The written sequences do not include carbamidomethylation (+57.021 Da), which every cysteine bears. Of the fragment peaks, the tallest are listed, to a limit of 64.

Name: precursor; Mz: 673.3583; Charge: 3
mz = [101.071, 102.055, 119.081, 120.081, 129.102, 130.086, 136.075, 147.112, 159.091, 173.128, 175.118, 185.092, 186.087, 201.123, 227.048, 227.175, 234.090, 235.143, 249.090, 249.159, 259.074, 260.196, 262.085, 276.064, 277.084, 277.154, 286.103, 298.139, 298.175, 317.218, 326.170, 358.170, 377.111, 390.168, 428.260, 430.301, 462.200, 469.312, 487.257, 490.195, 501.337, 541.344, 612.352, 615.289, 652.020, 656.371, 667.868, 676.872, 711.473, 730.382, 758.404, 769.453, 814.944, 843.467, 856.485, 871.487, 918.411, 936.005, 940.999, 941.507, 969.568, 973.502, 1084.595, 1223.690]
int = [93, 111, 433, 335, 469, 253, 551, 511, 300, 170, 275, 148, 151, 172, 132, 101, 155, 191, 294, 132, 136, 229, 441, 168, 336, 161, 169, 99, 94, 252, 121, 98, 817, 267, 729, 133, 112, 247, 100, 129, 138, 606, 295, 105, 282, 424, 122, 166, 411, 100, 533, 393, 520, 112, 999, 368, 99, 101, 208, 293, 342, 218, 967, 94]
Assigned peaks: immonium Y = 136.075, y14(2+) = 758.404, y15(2+) = 814.944, y1 = 147.112, y1-H2O = 129.102, y7 = 711.473, y16(2+) = 871.487, b2 = 277.084, y12(2+) = 612.352, a2 = 249.090, precursor-CH4SO(3+) = 652.020, b3 = 390.168, y1-NH3 = 130.086, y3 = 317.218, y2 = 260.196, y13(2+) = 676.872, y5 = 501.337, b2-H2O = 259.074, y4 = 430.301, y13-H2O(2+) = 667.868, b3-CH4SO = 326.170, immonium E = 102.055, y17(2+) = 936.005, y12 = 1223.690
Candidates:
1. M(+15.99)ELLYEGPKDDPIALGIK 0.99
Calculated monoisotopic mass: 2017.0442 Da; Share of listed intensity explained: 38%; Cleavages seen: 12 of 17; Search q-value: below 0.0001; From protein: Translation elongation factor 2-like (LOC116294198, A0A6P8HY58); Location: 352-369; Residues whose order the peaks leave open: G7-D11, P12-I13

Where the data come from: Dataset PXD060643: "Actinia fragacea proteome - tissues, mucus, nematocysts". Derived from Actinia fragacea. Experimental condition: material: nematocysts; extract: SDT buffer protein extract, trypsin digest. Protein digestion was performed with trypsin. MS instrument: Q Exactive HF.